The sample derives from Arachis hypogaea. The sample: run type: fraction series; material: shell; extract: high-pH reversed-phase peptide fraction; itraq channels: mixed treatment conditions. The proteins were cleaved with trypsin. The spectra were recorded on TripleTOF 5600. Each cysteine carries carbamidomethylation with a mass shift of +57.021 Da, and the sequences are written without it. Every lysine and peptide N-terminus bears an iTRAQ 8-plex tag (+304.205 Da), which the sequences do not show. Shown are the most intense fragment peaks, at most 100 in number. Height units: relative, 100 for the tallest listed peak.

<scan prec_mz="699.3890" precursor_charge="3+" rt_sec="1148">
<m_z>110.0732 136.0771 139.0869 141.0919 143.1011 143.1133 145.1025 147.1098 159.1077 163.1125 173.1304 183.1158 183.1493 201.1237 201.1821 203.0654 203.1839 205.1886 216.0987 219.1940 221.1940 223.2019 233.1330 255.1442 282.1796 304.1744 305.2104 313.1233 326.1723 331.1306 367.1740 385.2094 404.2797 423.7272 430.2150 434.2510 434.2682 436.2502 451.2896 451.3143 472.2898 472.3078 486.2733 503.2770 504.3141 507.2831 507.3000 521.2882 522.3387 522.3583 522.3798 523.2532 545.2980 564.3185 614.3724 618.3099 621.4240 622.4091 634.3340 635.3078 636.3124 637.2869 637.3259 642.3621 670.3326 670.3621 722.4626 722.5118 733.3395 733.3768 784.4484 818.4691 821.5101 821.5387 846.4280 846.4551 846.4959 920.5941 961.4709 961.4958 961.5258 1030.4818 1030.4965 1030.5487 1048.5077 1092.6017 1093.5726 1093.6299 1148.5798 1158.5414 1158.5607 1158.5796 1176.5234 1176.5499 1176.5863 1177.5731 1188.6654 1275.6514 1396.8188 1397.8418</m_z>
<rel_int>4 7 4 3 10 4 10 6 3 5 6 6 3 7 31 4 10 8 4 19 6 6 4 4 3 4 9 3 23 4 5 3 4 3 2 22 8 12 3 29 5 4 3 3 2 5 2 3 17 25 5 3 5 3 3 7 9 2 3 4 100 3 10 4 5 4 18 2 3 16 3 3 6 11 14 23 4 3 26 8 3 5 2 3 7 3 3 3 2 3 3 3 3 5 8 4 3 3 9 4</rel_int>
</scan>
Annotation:
  201.1237 int VT
  203.0654 int SD
  216.0987 int SQ
  305.2104 tag ion
  326.1723 int DPL
  434.2510 b1
  451.3143 y1
  503.2770 b2-H2O
  521.2882 b2
  522.3583 y2
  618.3099 b3-H2O
  621.4240 y3
  636.3124 b3
  722.4626 y4
  733.3768 b4
  821.5387 y5
  846.4551 b5
  920.5941 y6
  961.4709 b6
  1030.4965 b7-H2O
  1048.5077 b7
  1148.5798 a8
  1158.5607 b8-H2O
  1176.5863 b8
  1275.6514 b9
What it could be:
1. ESDPLDSQVVTVAK [confident]
PTMs: only the fixed ones; Molecular formula: C77[13C]14H154N22[15N]2O31; Mass error: -8.1 ppm; Bond coverage: 13 of 13; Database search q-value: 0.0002; Measured neutral mass: 2095.145 Da; Order not shown by the fragments: none